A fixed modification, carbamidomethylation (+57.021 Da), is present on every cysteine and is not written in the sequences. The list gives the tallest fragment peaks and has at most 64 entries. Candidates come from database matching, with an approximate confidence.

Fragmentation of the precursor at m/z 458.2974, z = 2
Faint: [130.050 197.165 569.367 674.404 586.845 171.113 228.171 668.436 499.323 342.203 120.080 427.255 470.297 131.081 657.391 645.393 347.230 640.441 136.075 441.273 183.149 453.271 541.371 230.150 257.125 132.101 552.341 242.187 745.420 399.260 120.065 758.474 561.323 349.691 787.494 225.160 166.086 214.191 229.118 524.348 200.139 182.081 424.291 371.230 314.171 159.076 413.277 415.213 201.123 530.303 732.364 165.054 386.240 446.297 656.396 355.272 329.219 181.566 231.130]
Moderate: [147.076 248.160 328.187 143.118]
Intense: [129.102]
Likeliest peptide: KIIDVVKT
Chance of being right: 0.99
Mods: none | Formula: C42H78N10O12 | Error: +0.2 ppm | Backbone bonds with an ion: 7 of 7 | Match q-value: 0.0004 | Order taken from the database: none
Peak labels:
y1 +T 120.065
y2 +K 248.160
y3 +V 347.230
y4 +V 446.297
y5 +D 561.323
y6 +I 674.404
y7 +I 787.494
b2 +KI 242.187
b3 +I 355.272
b4 +D 470.297
b5 +V 569.367
b6 +V 668.436
y2-H2O 230.150
y3-H2O 329.219
y6-H2O 656.396
y6-NH3 657.391
b2-NH3 225.160
b4-NH3 453.271
b5-NH3 552.341
a2 214.191
a5 541.371
a6 640.441
internal-DVV 314.171
internal-IDV 328.187
internal-IID 342.203
internal-IDVV 427.255
internal-IIDV 441.273

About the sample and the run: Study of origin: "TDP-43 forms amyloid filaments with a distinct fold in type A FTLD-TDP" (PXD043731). The sample originates from Homo sapiens. Proteolysis: chymotrypsin. Mass spectrometer: Orbitrap Eclipse. Fragmentation method: HCD.